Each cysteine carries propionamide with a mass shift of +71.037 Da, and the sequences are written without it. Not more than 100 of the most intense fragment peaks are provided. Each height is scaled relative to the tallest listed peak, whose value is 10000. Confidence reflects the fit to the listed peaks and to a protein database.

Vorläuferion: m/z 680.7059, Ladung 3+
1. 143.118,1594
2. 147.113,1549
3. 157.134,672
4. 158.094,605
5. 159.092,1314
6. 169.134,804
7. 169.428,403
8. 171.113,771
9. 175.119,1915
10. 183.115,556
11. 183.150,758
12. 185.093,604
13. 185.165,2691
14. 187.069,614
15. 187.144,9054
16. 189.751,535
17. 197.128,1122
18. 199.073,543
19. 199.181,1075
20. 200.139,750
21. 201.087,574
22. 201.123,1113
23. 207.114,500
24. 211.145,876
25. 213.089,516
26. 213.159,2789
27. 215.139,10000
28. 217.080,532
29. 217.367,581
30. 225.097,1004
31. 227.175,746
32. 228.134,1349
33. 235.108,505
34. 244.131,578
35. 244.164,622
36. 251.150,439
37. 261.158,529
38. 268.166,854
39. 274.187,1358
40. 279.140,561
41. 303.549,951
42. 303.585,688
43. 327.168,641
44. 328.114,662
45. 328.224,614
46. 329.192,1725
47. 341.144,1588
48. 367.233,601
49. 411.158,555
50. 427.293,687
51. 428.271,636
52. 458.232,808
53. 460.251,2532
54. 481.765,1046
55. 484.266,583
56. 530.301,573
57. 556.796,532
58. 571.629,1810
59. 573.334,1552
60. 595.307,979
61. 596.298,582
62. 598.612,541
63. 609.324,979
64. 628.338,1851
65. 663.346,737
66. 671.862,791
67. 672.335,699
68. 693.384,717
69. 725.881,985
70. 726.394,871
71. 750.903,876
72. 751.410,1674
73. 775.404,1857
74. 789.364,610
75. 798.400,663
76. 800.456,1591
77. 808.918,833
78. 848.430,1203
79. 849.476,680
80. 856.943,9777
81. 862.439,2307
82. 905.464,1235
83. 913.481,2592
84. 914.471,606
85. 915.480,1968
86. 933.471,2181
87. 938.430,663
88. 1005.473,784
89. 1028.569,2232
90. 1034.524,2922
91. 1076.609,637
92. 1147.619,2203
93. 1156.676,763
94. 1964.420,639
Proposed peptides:
1) TLLPDDTQKLDNLLGEVR	99%
Formula: C88H150N24O31
Calculated monoisotopic mass: 2039.0899 Da
Precursor mass error: +2.9 ppm
Cleavages seen: 12 of 17
Matched peaks: y1 = 175.119, y2 = 274.187, y4 = 460.251, y5 = 573.334, y7 = 800.456, y8 = 915.480, y9 = 1028.569, y10 = 1156.676, y12++ = 693.384, y13++ = 750.903, y15++ = 856.943, y15+++ = 571.629, y16++ = 913.481, y16+++ = 609.324, b2 = 215.139, b3 = 328.224, y1-NH3 = 158.094, y15-NH3++ = 848.430, b2-H2O = 197.128, b13-NH3++ = 725.881, a2 = 187.144, int LG-CO = 143.118, int LG = 171.113, int LP-CO = 183.150, int GE = 187.069, int DT-H2O = 199.073, int LL-CO = 199.181, int NL-CO = 200.139, int LP = 211.145, int DT = 217.080, int LL = 227.175, int NL = 228.134, int PDD = 328.114

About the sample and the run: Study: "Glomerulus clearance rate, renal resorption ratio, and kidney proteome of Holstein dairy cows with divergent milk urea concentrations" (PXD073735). The material is from Bos taurus. Sample details: strain: German Holstein; material: kidney cortex and medulla; medium: total mixed ration, 15% crude protein. Protease for the digest: trypsin. Recorded on Q Exactive HF.